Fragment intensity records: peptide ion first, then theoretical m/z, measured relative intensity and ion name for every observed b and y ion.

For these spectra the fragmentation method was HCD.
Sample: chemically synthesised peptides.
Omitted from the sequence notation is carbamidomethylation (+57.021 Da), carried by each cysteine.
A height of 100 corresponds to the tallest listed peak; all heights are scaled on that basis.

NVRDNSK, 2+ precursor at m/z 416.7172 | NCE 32
147.113	72	y1
214.119	18	b2
234.145	42	y2
300.148	3	b5²⁺
310.162	1	y5²⁺
343.664	4	b6²⁺
348.188	32	y3
359.696	16	y6²⁺
370.220	17	b3
463.215	17	y4
485.247	80	b4
599.290	100	b5
619.316	56	y5
686.322	63	b6
718.384	17	y6

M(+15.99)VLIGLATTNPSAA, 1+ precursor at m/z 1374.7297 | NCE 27
247.111	17	b2
345.177	49	y4
360.195	59	b3
459.220	15	y5
473.279	44	b4
530.301	48	b5
643.385	59	b6
661.315	18	y7
714.422	100	b7
732.352	29	y8
815.470	39	b8
902.458	27	y10
1030.560	41	b10

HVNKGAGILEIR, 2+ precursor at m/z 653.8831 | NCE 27
175.119	11	y1
237.135	71	b2
288.203	27	y2
351.178	8	b3
479.272	12	b4
510.285	3	b10²⁺
530.330	5	y4
535.819	11	y10²⁺
585.354	22	y11²⁺
607.331	5	b6
700.435	8	y6
771.472	4	y7
828.494	50	y8
956.589	14	y9
1019.563	18	b10
1070.632	100	y10
1132.647	3	b11
1169.700	11	y11

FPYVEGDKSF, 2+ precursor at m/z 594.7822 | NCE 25
166.086	10	y1
245.128	21	b2
253.118	20	y2
381.213	4	y3
408.192	16	b3
472.722	6	y8²⁺
496.240	1	y4
507.260	13	b4
512.243	17	b9²⁺
521.248	100	y9²⁺
553.262	14	y5
636.303	9	b5
682.304	30	y6
693.324	1	b6
781.373	30	y7
808.351	9	b7
936.446	16	b8
944.436	41	y8
1023.478	4	b9
1041.489	13	y9

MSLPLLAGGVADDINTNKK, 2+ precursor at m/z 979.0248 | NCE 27
147.113	3	y1
332.164	2	b3
389.251	3	y3
429.217	2	b4
542.301	6	b5
604.341	6	y5
655.385	6	b6
717.425	5	y6
726.422	5	b7
813.446	100	y16²⁺
832.452	8	y7
869.989	17	y17²⁺
913.505	3	y18²⁺
939.533	3	b10
947.479	10	y8
1018.516	16	y9
1117.585	7	y10
1125.597	2	b12
1174.606	12	y11
1231.628	44	y12
1302.665	40	y13
1415.749	10	y14
1528.833	4	y15
1625.886	9	y16

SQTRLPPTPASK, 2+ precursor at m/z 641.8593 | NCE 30
147.113	24	y1
216.098	9	b2
234.145	50	y2
305.182	4	y3
342.195	3	b6²⁺
390.722	2	b7²⁺
402.235	82	y4
441.246	7	b8²⁺
473.247	18	b4
489.772	3	b9²⁺
503.282	3	y5
525.291	10	b10²⁺
534.314	3	y10²⁺
568.807	7	b11²⁺
586.331	36	b5
600.335	4	y6
683.383	7	b6
697.388	38	y7
810.472	8	y8
881.484	100	b8
1049.574	36	b10
1067.621	7	y10
1136.606	20	b11

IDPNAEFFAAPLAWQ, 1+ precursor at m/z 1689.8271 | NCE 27
147.076	3	y1
333.156	12	y2
404.193	5	y3
511.251	2	b5
614.330	100	y5
640.294	6	b6
685.367	34	y6
756.404	6	y7
787.362	11	b7
903.472	5	y8
934.430	12	b8
1005.468	25	b9
1050.541	3	y9
1076.505	56	b10
1173.557	3	b11
1286.642	6	b12
1357.679	12	b13
1461.716	6	y13
1543.758	7	b14

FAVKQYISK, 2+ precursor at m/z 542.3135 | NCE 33
147.113	50	y1
219.113	100	b2
234.145	90	y2
318.181	10	b3
347.229	14	y3
383.727	16	y6²⁺
433.261	40	y7²⁺
446.276	7	b4
468.779	56	y8²⁺
510.292	21	y4
574.335	22	b5
638.351	59	y5
737.398	42	b6
766.446	94	y6
850.482	17	b7
865.514	74	y7
936.551	20	y8